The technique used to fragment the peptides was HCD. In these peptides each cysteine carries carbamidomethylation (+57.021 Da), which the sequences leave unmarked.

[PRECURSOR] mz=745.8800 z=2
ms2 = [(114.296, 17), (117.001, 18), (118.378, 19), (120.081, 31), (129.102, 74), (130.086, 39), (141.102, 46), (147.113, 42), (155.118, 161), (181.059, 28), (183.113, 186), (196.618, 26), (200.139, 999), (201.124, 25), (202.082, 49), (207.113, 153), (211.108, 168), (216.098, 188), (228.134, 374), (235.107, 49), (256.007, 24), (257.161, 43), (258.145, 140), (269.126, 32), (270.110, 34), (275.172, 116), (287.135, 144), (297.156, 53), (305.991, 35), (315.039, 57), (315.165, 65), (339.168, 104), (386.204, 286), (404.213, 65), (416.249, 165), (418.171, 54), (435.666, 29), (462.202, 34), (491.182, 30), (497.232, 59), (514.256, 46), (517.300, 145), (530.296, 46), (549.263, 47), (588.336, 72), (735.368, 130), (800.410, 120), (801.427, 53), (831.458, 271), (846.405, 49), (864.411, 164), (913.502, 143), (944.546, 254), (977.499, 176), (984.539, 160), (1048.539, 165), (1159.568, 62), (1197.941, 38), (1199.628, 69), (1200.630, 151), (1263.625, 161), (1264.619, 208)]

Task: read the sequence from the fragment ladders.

The precursor ion at m/z 745.8800 carries charge 2+, so its neutral mass is 1489.745 Da.

From the C-terminus, the y series, with water plus one proton (19.018) as its origin:
y1 147.113: +128.095 = K
y2 275.172: +128.059 = Q
y3 404.213: +129.041 = E
y4 517.300: +113.087 = L/I
y5 588.336: +71.036 = A
y6 735.368: +147.032 = M(+15.99)
y7 864.411: +129.043 = E
y8 977.499: +113.088 = L/I
y9 1048.539: +71.040 = A
y11 1263.625: +215.086 = a gap consistent with N + T, or Q + S
From the final y ion to the full peptide (MH+): 227.13 = a gap consistent with A + R, or L/I + N, or Q + V

Reading from the N-terminal end, the b series starts at a proton (1.007):
b2 228.134: +227.127 = a gap consistent with A + R, or L/I + N, or Q + V
b3 315.165: +87.031 = S
b5 514.256: +199.091 = a gap consistent with A + Q

Joining the ladders at b 315.165 and y 1048.539: 128.06 = Q

Combined: <gap 227.127>SQALEM[Oxidation]ALEQK. These steps give only the mass of each gap. Each L may be isoleucine.

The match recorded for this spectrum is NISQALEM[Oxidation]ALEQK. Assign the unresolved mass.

227.127 = NI (calculated 227.127)
Whole peptide: calculated 1489.745 Da, measured 1489.745.

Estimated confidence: firm
Interpreted peaks:
| m/z | ion |
|---|---|
| 129.102 | y1-H2O |
| 130.086 | y1-NH3 |
| 147.113 | y1 |
| 183.113 | IS-H2O internal |
| 200.139 | a2 |
| 201.124 | IS internal |
| 211.108 | b2-NH3 |
| 216.098 | SQ internal |
| 228.134 | b2 |
| 257.161 | y2-H2O |
| 258.145 | y2-NH3 |
| 269.126 | SQA-H2O internal |
| 275.172 | y2 |
| 287.135 | SQA internal |
| 297.156 | b3-H2O |
| 315.165 | b3 |
| 386.204 | y3-H2O |
| 404.213 | y3 |
| 497.232 | b5-NH3 |
| 514.256 | b5 |
| 517.300 | y4 |
| 588.336 | y5 |
| 735.368 | y6 |
| 800.410 | y7-CH4SO |
| 846.405 | y7-H2O |
| 864.411 | y7 |
| 913.502 | y8-CH4SO |
| 977.499 | y8 |
| 984.539 | y9-CH4SO |
| 1048.539 | y9 |
| 1159.568 | y10-NH3 |
| 1199.628 | y11-CH4SO |
| 1263.625 | y11 |
| 1264.619 | y11 isotope |